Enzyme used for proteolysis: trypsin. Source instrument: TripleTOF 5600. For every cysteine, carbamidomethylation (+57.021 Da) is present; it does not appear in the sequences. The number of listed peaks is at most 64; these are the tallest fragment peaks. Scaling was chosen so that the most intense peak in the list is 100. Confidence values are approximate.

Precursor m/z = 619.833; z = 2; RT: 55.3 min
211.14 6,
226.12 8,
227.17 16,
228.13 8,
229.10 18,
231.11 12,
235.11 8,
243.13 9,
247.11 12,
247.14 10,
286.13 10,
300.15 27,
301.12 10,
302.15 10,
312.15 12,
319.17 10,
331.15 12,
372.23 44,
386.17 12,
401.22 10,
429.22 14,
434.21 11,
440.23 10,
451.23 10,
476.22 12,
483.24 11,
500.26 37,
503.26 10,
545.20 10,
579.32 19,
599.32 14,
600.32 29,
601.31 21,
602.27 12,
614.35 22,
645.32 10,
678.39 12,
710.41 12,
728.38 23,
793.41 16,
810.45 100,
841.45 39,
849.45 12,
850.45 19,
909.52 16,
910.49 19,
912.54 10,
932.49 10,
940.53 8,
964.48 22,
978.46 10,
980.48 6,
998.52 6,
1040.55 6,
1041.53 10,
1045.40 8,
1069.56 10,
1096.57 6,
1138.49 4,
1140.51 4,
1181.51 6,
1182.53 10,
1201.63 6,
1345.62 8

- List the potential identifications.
  TPMVPLPMPQK
Match confidence: 99%

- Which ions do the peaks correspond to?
  810.45: y7; 372.23: y3; 600.32: y5; 964.48: b9; 909.52: y8; 429.22: b4; 849.45: b8-H2O; 401.22: a4; 302.15: a3; 503.26: y4; 1040.55: y9

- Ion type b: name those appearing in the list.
  b4 and b9.

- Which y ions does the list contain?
  y3, y4, y5, y7, y8 and y9.

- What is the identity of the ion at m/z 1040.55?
  The m/z 1040.55 peak is y9, meaning the last 9 residues (MVPLPMPQK), charge 1+.